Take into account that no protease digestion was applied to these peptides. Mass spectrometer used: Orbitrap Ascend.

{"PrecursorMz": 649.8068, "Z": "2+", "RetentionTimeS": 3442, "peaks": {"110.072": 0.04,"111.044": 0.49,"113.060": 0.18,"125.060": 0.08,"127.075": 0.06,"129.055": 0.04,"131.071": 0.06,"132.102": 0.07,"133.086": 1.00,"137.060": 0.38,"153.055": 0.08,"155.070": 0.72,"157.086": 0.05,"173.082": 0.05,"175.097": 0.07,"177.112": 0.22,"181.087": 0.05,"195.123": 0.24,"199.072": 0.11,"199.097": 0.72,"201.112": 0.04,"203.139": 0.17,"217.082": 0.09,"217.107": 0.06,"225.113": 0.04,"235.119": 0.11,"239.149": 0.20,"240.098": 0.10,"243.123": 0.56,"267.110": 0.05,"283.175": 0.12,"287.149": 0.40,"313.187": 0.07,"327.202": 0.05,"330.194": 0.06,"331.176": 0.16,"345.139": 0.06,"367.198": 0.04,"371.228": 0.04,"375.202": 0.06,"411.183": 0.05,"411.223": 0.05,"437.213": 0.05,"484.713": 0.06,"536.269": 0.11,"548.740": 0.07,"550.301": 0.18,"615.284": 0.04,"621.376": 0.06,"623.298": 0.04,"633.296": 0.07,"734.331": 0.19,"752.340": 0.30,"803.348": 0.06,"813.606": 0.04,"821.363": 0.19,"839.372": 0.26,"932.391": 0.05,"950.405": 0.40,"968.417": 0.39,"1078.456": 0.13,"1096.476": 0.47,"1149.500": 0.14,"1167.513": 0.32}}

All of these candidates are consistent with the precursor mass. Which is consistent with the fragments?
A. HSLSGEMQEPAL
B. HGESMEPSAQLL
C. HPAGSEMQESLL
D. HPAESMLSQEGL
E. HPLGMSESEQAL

The answer is E. The number of matched b and y ions is 5 for A, 2 for B, 3 for C, 3 for D and 12 for E.

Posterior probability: 99%
Fragment annotation:
132.102 → y1
203.139 → y2
235.119 → b2
536.269 → b5
623.298 → b6
752.340 → b7
839.372 → b8
968.417 → b9
484.713 → b9^2
1096.476 → b10
548.740 → b10^2
1167.513 → b11
313.187 → y3-H2O
217.107 → b2-H2O
330.194 → b3-H2O
734.331 → b7-H2O
821.363 → b8-H2O
411.183 → b8-H2O^2
950.405 → b9-H2O
1078.456 → b10-H2O
1149.500 → b11-H2O
345.139 → internal SEQ
615.284 → internal PLGMSE
110.072 → imm(H)